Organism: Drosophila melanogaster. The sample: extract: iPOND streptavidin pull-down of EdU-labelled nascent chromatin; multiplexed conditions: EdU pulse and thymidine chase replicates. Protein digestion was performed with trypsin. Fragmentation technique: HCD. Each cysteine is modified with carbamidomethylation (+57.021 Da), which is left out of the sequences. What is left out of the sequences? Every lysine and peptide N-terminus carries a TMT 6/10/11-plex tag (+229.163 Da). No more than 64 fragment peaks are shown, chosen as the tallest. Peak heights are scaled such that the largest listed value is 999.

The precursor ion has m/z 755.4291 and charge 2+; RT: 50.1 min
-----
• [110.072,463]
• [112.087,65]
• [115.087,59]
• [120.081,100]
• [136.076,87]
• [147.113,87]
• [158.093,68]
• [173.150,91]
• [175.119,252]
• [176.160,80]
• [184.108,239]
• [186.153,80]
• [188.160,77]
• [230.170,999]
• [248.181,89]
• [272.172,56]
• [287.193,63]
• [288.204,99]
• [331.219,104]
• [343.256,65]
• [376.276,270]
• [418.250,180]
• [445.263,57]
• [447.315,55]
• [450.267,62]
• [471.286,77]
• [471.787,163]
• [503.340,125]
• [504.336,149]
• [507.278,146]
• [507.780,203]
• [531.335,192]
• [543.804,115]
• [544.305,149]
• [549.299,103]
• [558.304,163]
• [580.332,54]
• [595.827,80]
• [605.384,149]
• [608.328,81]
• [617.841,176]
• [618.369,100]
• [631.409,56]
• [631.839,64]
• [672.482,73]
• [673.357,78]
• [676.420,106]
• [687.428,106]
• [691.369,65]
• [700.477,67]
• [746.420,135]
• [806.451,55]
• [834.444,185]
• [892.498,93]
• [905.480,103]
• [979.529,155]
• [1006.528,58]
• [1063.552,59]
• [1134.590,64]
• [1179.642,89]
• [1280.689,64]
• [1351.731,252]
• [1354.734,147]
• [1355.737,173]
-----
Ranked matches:
#1 TSLSSEATGAK (0.99)
Mods: only the fixed ones
Formula: C58[13C]8H114N14[15N]2O23
Theoretical neutral mass: 1508.8452 Da
Mass error: -1.0 ppm
Bonds covered: 9 of 10
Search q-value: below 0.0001
From protein: Ras-related protein Rab-14 (Rab14, Q86BK8)
Location: 224-234
Organism: Drosophila melanogaster
Precursor neutral mass: 1508.844 Da
Fragment annotation:
ion	m/z
tag ion	230.170
b1	331.219
y1	376.276
b2	418.250
y2	447.315
a3	503.340
y3	504.336
b3	531.335
y4	605.384
b4	618.369
y5	676.420
prec-H2O++	746.420
a6	806.451
b6	834.444
y7	892.498
b7	905.480
y8	979.529
b8	1006.528
b9	1063.552
b10	1134.590
y10	1179.642